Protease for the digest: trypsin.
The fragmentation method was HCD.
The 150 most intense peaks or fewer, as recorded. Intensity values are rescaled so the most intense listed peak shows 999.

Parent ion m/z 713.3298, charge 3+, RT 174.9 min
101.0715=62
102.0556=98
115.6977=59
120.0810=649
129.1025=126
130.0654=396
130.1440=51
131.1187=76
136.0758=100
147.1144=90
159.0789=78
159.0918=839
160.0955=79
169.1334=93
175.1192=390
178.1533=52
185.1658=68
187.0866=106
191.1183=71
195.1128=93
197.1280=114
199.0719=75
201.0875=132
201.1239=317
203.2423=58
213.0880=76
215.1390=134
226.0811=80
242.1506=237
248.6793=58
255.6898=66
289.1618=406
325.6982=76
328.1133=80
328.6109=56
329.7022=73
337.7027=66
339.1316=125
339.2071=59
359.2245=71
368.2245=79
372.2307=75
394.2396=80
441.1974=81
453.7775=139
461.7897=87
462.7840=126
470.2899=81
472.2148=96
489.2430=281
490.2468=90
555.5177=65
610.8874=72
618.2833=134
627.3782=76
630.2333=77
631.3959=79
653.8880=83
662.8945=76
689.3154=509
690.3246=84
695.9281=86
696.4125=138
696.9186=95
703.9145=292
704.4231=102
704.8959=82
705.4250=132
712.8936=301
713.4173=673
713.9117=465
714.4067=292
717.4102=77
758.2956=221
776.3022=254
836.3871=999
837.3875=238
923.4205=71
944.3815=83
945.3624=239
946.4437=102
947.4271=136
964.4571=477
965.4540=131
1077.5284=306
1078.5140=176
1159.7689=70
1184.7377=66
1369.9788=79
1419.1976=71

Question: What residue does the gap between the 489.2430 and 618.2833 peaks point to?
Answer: The gap equals 129.0403 and corresponds to glutamate (E), which has a residue mass of 129.0426.

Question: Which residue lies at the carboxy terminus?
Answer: Arginine, R.

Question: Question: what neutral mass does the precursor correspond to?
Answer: 2136.968 Da, the result of (m/z minus 1.00728) times 3.

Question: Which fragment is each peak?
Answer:
y1	175.1192
y2	289.1618
y4	489.2430
y5	618.2833
y6	689.3154
y7	836.3871
y8	964.4571
y9	1077.5284
b8	776.3022
y4-NH3	472.2148
y8-H2O	946.4437
y8-NH3	947.4271
b2-NH3	199.0719
b8-H2O	758.2956
b9-H2O	944.3815
b9-NH3	945.3624
a1	101.0715
int. AE	201.0875
int. LQ	242.1506
imm(E)	102.0556
imm(F)	120.0810
imm(W)	159.0918
imm(W) 13C	160.0955
y4 13C	490.2468
y6 13C	690.3246
y7 13C	837.3875
y8 13C	965.4540

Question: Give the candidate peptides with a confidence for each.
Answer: QSSAESDAWVLQFAEAENR
Probability correct: 99%

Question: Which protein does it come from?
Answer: Putative nucleotidyltransferase MAB21L1 (MAB21L1, Q13394), residues 222 to 240.